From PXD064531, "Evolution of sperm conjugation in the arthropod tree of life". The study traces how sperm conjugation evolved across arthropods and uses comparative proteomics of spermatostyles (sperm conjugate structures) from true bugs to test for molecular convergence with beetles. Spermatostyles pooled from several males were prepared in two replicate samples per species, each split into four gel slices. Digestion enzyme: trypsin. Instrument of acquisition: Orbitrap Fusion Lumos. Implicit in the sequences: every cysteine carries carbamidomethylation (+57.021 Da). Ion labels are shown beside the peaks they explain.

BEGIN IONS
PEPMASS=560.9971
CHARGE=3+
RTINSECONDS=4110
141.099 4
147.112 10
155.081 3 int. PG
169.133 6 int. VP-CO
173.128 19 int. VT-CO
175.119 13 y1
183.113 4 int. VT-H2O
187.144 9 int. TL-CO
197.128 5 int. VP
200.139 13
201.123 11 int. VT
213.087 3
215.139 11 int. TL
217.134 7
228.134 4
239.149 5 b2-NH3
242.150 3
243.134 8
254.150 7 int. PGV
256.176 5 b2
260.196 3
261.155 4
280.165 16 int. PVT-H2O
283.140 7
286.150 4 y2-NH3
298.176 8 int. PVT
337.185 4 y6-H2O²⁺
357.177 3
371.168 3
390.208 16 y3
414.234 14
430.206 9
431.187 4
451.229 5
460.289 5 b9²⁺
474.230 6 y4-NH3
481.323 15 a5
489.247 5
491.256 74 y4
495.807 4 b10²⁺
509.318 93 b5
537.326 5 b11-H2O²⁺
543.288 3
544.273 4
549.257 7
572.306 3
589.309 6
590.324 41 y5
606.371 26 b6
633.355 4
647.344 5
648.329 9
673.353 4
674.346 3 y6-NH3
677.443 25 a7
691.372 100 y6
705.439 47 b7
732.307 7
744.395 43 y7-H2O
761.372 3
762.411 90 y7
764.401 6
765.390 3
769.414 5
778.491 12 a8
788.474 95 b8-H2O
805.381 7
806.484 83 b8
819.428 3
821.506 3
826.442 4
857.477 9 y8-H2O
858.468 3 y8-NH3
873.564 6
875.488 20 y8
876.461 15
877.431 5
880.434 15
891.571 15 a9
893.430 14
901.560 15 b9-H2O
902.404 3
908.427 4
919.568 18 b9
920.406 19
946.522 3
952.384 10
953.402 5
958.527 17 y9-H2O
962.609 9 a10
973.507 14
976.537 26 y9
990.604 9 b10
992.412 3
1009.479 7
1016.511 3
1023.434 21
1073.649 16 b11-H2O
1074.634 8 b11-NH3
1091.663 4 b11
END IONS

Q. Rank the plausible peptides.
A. VRPGVPVTLATVTSQR (prob. 0.99)

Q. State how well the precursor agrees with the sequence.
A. The deviation from the calculated m/z of 560.9967 is +0.7 ppm.

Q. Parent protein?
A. Uncharacterized protein (g.39200, A0A1B6FI17, Cuerna arida), residues 140 to 155.

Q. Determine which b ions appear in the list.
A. b2, b5, b6, b7, b8, b9, b10 and b11.

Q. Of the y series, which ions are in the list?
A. y1, y3, y4, y5, y6, y7, y8 and y9.